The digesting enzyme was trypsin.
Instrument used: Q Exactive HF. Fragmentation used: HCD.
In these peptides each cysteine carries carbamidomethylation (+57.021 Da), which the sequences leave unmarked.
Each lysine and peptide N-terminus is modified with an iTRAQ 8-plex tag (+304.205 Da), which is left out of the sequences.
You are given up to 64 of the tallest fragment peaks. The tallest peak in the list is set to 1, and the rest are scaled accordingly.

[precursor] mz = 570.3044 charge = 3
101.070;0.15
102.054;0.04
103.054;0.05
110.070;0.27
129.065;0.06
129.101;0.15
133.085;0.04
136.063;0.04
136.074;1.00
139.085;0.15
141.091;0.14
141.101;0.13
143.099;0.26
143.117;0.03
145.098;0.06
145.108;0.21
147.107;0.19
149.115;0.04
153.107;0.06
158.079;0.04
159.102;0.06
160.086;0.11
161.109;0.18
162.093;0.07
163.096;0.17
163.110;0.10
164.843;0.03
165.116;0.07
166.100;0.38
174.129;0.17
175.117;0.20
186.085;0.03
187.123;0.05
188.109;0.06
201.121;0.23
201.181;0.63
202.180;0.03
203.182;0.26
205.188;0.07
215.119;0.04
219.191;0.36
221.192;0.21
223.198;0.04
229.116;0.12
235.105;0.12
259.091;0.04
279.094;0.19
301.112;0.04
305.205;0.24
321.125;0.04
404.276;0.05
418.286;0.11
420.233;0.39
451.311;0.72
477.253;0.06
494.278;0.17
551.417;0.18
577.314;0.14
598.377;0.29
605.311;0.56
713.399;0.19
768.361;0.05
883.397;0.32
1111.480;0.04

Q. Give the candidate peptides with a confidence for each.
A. {"DGQYDLDFK": 0.99}

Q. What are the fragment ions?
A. 451.31 y1; 598.38 y2; 713.40 y3; 420.23 b1; 477.25 b2; 605.31 b3; 883.40 b5; 577.31 a3; 101.07 imm. Q; 136.07 imm. Y; 305.21 tag ion